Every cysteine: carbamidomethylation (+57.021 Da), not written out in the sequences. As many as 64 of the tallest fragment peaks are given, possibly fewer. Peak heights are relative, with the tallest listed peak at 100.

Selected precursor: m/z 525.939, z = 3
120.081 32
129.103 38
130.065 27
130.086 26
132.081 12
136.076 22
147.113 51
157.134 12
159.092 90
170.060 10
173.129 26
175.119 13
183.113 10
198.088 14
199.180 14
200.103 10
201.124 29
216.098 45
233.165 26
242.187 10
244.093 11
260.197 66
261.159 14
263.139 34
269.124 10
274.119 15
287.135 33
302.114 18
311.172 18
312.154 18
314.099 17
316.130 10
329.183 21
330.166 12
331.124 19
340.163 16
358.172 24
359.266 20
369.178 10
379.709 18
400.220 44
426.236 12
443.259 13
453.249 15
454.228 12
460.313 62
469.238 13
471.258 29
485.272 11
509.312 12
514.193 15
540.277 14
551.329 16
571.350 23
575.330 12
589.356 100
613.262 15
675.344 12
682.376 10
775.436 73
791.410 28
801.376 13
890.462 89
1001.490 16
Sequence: LSQAASQDWETVLK
Estimated confidence: secure
Mods: none | Calculated mass: 1574.7940 Da | Taxon: Homo sapiens | Residues whose order the peaks leave open: L1-S2, S6-Q7
Ions assigned:
- 147.11: y1
- 260.20: y2
- 359.27: y3
- 460.31: y4
- 589.36: y5
- 775.44: y6
- 890.46: y7
- 201.12: b2
- 329.18: b3
- 400.22: b4
- 471.26: b5
- 801.38: b8
- 129.10: y1-H2O
- 130.09: y1-NH3
- 242.19: y2-H2O
- 571.35: y5-H2O
- 379.71: y6-NH3^2
- 1001.49: y8-NH3
- 183.11: b2-H2O
- 311.17: b3-H2O
- 312.15: b3-NH3
- 453.25: b5-H2O
- 454.23: b5-NH3
- 540.28: b6-H2O
- 173.13: a2
- 443.26: a5
- 198.09: internal-SQ-H2O
- 200.10: internal-QA
- 216.10: internal-SQ
- 244.09: internal-QD
- 269.12: internal-SQA-H2O
- 274.12: internal-DW-CO
- 287.14: internal-SQA
- 302.11: internal-DW
- 316.13: internal-WE
- 330.17: internal-ETV
- 331.12: internal-SQD
- 358.17: internal-SQAA
- 159.09: immonium W

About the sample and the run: organism=Homo sapiens. The protease here was trypsin. MS/MS fragmentation: HCD.